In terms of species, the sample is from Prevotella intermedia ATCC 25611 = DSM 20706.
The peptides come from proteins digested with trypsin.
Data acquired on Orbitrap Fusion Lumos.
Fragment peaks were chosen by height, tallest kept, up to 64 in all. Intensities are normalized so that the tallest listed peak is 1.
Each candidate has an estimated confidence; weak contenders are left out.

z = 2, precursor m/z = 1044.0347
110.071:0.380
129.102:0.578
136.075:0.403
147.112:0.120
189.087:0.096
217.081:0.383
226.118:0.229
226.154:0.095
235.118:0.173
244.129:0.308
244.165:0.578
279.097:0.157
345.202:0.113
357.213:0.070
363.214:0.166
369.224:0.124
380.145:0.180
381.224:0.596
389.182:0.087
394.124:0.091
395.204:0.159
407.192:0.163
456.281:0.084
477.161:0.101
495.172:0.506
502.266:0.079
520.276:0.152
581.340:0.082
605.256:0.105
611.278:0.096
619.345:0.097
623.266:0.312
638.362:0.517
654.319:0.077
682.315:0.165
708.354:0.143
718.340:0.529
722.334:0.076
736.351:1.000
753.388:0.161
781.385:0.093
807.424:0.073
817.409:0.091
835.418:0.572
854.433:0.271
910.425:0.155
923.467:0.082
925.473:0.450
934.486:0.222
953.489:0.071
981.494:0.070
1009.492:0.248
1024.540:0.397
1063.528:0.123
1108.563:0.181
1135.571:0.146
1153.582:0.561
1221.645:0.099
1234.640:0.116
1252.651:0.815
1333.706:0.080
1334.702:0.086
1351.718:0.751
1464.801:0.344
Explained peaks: 147.112 [y1] | 244.165 [y2] | 381.224 [y3] | 581.340 [y5] | 638.362 [y6] | 753.388 [y7] | 854.433 [y8] | 925.473 [y9] | 1024.540 [y10] | 1153.582 [y11] | 1252.651 [y12] | 1351.718 [y13] | 1464.801 [y14] | 217.081 [b2] | 380.145 [b3] | 495.172 [b4] | 623.266 [b5] | 736.351 [b6] | 835.418 [b7] | 934.486 [b8] | 1063.528 [b9] | 129.102 [y1-H2O] | 226.154 [y2-H2O] | 363.214 [y3-H2O] | 1135.571 [y11-H2O] | 1234.640 [y12-H2O] | 1333.706 [y13-H2O] | 477.161 [b4-H2O] | 605.256 [b5-H2O] | 718.340 [b6-H2O] | 817.409 [b7-H2O] | 189.087 [a2] | 708.354 [a6] | 807.424 [a7] | 235.118 [int HP] | 244.129 [int DK] | 279.097 [int DY] | 357.213 [int DKL] | 394.124 [int DYD] | 395.204 [int GSIH] | 407.192 [int YDK] | 456.281 [int DKLV] | 520.276 [int YDKL] | 110.071 [H immonium] | 136.075 [Y immonium] | 1334.702 [y13-H2O isotope]
Matches:
* TDYDKLVVEVATDGSIHPK 0.99
Modified residues: none; Precursor error: -1.6 ppm; Backbone bonds with an ion: 16 of 18; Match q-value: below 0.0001; Protein: DNA-directed RNA polymerase subunit alpha (rpoA, A0A2G8I966); Species: Prevotella intermedia